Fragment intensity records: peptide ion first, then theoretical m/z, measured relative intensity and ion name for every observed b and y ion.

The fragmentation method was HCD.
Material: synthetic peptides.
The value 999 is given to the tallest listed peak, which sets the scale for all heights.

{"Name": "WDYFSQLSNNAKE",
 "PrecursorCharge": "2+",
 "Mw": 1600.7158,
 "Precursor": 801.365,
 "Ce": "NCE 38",
 "data": [[1300.617, 34, "y11"], [1137.553, 48, "y10"], [990.485, 121, "y9"], [903.453, 25, "y8"], [775.394, 102, "y7"], [662.310, 238, "y6"], [575.278, 106, "y5"], [465.177, 171, "b3"], [461.235, 114, "y4"], [347.193, 129, "y3"], [302.114, 999, "b2"], [276.155, 359, "y2"], [148.060, 49, "y1"]]}

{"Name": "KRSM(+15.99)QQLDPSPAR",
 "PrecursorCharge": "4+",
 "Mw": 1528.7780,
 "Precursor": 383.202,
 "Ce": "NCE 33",
 "data": [[1003.499, 8, "b8"], [888.472, 6, "b7"], [775.388, 20, "b6"], [647.329, 28, "b5"], [594.296, 12, "b10++"], [527.294, 181, "y5"], [519.271, 19, "b4"], [502.253, 573, "b8++"], [444.740, 118, "b7++"], [442.235, 4, "y8++"], [430.241, 128, "y4"], [388.198, 229, "b6++"], [343.209, 999, "y3"], [335.171, 4, "b8+++"], [324.168, 91, "b5++"], [285.203, 10, "b2"], [264.150, 59, "y5++"], [260.139, 13, "b4++"], [246.156, 118, "y2"], [186.621, 3, "b3++"], [175.119, 340, "y1"], [172.108, 134, "y3++"]]}

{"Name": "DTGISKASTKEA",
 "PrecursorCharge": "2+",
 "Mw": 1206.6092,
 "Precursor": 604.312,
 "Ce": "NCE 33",
 "data": [[991.542, 262, "y10"], [989.526, 149, "b10"], [861.431, 217, "b9"], [821.436, 859, "y8"], [734.404, 174, "y7"], [673.352, 191, "b7"], [606.309, 231, "y6"], [559.788, 999, "b11++"], [546.798, 479, "y11++"], [535.272, 125, "y5"], [496.275, 368, "y10++"], [474.219, 141, "b5"], [467.764, 80, "y9++"], [411.222, 154, "y8++"], [387.187, 193, "b4"], [347.193, 219, "y3"], [274.103, 446, "b3"], [219.098, 148, "y2"], [217.082, 397, "b2"]]}